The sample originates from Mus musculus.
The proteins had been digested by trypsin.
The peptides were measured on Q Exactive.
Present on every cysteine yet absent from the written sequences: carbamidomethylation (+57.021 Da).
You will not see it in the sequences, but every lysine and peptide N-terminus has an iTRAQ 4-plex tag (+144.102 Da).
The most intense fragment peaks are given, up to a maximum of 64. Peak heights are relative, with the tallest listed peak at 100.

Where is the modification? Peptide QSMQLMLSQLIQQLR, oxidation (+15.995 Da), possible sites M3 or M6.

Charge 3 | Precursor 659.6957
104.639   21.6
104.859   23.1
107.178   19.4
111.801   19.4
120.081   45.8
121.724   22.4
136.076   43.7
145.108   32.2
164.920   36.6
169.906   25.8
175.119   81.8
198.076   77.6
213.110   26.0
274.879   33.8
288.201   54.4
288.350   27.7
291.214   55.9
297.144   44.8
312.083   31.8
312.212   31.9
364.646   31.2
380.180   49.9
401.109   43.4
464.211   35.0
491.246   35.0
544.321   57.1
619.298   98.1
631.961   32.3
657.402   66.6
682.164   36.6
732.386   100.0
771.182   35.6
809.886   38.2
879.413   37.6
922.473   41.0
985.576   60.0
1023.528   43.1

The peptide is QSMQLM(+15.99)LSQLIQQLR, with the modification on M6. Ion(s) b3 at 491.246, b4 at 619.298 and b5 at 732.386: match for M6, no match for M3.

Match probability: 0.99
Annotation: {"145.11": "tag ion", "175.12": "y1", "288.20": "y2", "491.25": "b3", "544.32": "y4", "619.30": "b4", "657.40": "y5", "732.39": "b5", "879.41": "b6", "985.58": "y8"}